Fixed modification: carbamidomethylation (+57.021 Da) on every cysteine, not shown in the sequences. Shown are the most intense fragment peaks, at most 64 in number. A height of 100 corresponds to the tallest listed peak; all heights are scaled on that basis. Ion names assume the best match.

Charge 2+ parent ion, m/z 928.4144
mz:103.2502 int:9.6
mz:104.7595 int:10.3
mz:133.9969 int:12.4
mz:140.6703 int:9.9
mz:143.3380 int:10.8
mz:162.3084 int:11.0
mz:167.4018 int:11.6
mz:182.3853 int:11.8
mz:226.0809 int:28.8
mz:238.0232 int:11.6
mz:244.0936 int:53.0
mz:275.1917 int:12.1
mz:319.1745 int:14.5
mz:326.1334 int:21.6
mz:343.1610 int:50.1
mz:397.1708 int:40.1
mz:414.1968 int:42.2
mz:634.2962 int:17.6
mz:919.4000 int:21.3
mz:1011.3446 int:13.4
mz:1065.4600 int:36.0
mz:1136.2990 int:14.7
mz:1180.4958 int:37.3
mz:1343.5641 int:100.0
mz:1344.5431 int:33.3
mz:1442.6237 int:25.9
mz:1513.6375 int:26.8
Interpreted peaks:
  319.17 y3 +GSR
  634.30 y5 +EW
  1065.46 y9
  1180.50 y10 +D
  1343.56 y11 +Y
  1442.62 y12 +V
  244.09 b2 +QD
  343.16 b3 +V
  414.20 b4 +A
  226.08 b2-H2O
  326.13 b3-NH3
  397.17 b4-NH3
  919.40 precursor-H2O(2+)
Best hit: QDVAVYDGSWTEWGSR 0.99
PTMs: none | Formula: C82H114N22O28 | Monoisotopic mass: 1854.8173 Da | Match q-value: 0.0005 | Protein match: Sulfurtransferase (LOC112286790, A9SGZ1) | Measured neutral mass: 1854.814 Da | Residues whose order the peaks leave open: Q1-D2, G8-T11, E12-W13, G14-R16

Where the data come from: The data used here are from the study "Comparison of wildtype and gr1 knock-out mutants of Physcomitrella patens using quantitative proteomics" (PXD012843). This one is from Physcomitrium patens. The sample: material: protonema; treatment: high light; time: 1 h; mixed genotypes: wild type background (plastid roGFP2 sensor line) and gr1 knockout. Peptides were generated by digestion with trypsin. The peptide ions were fragmented by HCD; the mass spectrometer was Q Exactive.